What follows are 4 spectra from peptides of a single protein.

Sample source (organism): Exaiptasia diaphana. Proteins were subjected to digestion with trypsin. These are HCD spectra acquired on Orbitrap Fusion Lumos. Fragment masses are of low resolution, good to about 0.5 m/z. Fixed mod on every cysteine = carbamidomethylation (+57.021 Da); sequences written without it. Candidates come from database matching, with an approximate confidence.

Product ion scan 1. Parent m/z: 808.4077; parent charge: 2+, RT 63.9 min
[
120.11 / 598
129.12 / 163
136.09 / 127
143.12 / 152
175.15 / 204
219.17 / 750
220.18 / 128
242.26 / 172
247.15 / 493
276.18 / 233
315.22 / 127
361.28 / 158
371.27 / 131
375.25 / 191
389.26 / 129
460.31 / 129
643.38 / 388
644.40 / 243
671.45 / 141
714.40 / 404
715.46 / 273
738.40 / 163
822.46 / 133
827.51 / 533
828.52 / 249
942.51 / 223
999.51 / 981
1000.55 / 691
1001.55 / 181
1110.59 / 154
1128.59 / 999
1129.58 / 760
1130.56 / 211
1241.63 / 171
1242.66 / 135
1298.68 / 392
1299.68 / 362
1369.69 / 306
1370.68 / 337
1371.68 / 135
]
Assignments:
- y_1, 175.15
- y_5, 643.38
- y_6, 714.40
- y_7, 827.51
- y_8, 942.51
- y_9, 999.51
- y_10, 1128.59
- y_11, 1241.63
- y_12, 1298.68
- y_13, 1369.69
- b_2, 247.15
- b_4, 375.25
- y_10-H2O, 1110.59
- a_2, 219.17
- a_5, 460.31
- imm(F), 120.11
- imm(Y), 136.09
- y_7 isotope, 828.52
- y_9 isotope, 1000.55
- y_10 isotope, 1129.58
- y_11 isotope, 1242.66
- y_12 isotope, 1299.68
Ranking:
#1 VFAGLEGDLAGTFYR: 0.99

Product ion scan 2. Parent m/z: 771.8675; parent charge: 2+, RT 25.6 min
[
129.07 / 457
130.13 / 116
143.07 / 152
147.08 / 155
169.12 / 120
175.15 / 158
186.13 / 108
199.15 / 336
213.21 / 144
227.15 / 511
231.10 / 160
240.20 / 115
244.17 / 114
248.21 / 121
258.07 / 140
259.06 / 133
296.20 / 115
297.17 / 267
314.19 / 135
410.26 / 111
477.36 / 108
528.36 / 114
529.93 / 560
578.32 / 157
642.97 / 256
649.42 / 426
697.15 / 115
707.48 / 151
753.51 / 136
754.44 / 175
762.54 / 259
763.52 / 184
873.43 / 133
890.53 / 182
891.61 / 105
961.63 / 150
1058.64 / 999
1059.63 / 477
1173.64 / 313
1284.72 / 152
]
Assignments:
- y_1, 147.08
- y_4, 477.36
- y_5, 578.32
- y_6, 649.42
- y_7, 762.54
- y_8, 890.53
- y_9, 961.63
- y_10, 1058.64
- y_10++, 529.93
- y_12, 1284.72
- y_12++, 642.97
- y_13++, 707.48
- y_1-H2O, 129.07
- y_8-NH3, 873.43
- a_2, 231.10
- y_8 isotope, 891.61
- y_10 isotope, 1059.63
Ranking:
#1 EEPEPAQIATDQSK: 0.99

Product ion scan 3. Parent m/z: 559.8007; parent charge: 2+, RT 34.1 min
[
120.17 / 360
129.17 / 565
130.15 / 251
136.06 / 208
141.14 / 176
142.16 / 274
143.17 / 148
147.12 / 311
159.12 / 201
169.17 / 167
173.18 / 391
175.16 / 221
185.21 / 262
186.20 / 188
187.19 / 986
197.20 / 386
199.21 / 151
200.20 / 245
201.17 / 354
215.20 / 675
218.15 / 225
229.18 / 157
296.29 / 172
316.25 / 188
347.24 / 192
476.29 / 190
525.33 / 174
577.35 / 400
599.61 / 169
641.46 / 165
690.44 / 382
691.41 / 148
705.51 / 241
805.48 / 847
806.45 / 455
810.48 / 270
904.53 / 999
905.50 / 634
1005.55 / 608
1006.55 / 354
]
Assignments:
- y_1, 147.12
- y_2, 218.15
- y_3, 347.24
- y_4, 476.29
- y_5, 577.35
- y_6, 690.44
- y_7, 805.48
- y_8, 904.53
- y_9, 1005.55
- b_2, 215.20
- y_1-H2O, 129.17
- y_2-H2O, 200.20
- y_2-NH3, 201.17
- b_2-H2O, 197.20
- b_3-H2O, 296.29
- a_2, 187.19
- y_6 isotope, 691.41
- y_7 isotope, 806.45
- y_8 isotope, 905.50
- y_9 isotope, 1006.55
Ranking:
#1 ITVDLTEEAK: 0.99

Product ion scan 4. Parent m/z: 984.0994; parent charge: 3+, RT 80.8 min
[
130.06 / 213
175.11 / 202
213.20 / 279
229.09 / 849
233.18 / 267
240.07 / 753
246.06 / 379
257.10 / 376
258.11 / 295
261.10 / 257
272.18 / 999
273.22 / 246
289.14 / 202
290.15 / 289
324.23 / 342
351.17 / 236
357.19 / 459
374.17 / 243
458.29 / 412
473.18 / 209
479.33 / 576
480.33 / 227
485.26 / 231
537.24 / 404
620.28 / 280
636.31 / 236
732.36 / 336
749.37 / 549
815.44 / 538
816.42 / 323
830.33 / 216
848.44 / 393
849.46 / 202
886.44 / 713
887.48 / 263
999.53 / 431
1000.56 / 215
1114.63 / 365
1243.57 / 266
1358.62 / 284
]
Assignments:
- y_1, 175.11
- y_2, 272.18
- y_3, 458.29
- y_5++, 351.17
- y_6, 815.44
- y_7, 886.44
- y_8, 999.53
- y_9, 1114.63
- y_10, 1243.57
- y_11, 1358.62
- b_2, 229.09
- b_3, 357.19
- b_4, 485.26
- b_8++, 479.33
- y_6 isotope, 816.42
- y_7 isotope, 887.48
- y_8 isotope, 1000.56
Ranking:
#1 (ac)-GEQQPDPYFEVIM(ox)DEDLANNEWPR: 0.99

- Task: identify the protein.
  Arginine kinase (A0A913X8W0).

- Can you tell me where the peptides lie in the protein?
  GEQQPDPYFEVIMDEDLANNEWPR (2-25), ITVDLTEEAK (123-132), VFAGLEGDLAGTFYR (170-184), EEPEPAQIATDQSK (411-424).

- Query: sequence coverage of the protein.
  63 of its 520 residues (12%).